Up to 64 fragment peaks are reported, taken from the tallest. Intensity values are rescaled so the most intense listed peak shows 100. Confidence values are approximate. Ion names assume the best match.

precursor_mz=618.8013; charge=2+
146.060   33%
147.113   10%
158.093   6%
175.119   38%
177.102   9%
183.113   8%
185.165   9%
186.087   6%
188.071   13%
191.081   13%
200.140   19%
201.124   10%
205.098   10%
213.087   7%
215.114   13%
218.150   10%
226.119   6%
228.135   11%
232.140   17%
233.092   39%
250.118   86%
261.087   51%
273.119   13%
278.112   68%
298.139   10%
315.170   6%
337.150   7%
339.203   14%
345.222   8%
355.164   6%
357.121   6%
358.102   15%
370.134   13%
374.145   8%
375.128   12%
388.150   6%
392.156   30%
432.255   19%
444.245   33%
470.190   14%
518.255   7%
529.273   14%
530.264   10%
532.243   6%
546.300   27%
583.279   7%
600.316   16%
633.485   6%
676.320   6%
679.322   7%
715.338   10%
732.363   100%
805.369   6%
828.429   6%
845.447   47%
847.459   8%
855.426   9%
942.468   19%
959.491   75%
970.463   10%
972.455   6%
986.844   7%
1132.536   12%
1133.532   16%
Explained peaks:
- 175.12: y1 +R
- 232.14: y2 +G
- 345.22: y3 +I
- 432.26: y4 +S
- 546.30: y5 +N
- 732.36: y7 +DA
- 845.45: y8 +I
- 959.49: y9 +N
- 278.11: b2 +NY
- 392.16: b3 +N
- 158.09: y1-NH3
- 215.11: y2-NH3
- 529.27: y5-NH3
- 600.32: y6-NH3
- 715.34: y7-NH3
- 828.43: y8-NH3
- 942.47: y9-NH3
- 261.09: b2-NH3
- 374.15: b3-H2O
- 375.13: b3-NH3
- 250.12: a2
- 183.11: int. SI-H2O
- 186.09: int. AN
- 200.14: int. NI-CO
- 201.12: int. SI
- 228.14: int. NI
- 273.12: int. ANS
Peptide: NYNIDANSIGR
Probability correct: 99%
Modifications: none; Molecular formula: C51H81N17O19; Mass error: -1.1 ppm; Share of listed intensity explained: 64%; Backbone bonds with an ion: 8 of 10; Protein: Hydroxymethylglutaryl-CoA synthase (MMYC01_206397, A0A175W068); Location: 70-80; Measured neutral mass: 1235.588 Da

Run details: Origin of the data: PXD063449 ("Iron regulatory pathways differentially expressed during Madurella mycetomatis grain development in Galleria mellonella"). organism=Madurella mycetomatis. Sample details: strain: MM55; material: mycelia; treatment: iron limitation; time: 7 days; medium: iron-deplete yeast nitrogen base with glucose and glutamine, pH 6.5; extract: SDS lysate, FASP tryptic digest. Digested with trypsin. The instrument was Q Exactive, and the fragmentation method was HCD.